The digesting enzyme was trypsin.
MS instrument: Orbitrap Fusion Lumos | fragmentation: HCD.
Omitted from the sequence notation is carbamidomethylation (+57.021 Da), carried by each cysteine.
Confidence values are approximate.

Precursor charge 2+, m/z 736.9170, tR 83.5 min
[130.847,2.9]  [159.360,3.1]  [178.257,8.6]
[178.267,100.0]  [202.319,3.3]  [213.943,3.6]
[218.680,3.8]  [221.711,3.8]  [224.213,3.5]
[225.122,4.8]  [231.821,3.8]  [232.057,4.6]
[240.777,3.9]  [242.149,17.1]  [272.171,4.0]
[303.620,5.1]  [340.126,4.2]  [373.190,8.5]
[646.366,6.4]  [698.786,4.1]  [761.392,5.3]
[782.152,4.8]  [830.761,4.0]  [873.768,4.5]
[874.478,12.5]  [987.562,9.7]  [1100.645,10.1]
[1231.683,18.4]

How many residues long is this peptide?
12 residues.

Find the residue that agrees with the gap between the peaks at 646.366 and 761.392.
It works out to 115.026, which fits aspartate (D) (residue mass 115.027).

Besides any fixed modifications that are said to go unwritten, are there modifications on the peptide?
No, there is none to report.

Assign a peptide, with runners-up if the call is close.
LQMLIIDNFIPR
Confidence: firm

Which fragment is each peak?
[(225.12, "b2-NH3"), (242.15, "b2"), (272.17, "y2"), (373.19, "b3"), (646.37, "y5"), (761.39, "y6"), (874.48, "y7"), (987.56, "y8"), (1100.65, "y9"), (1231.68, "y10")]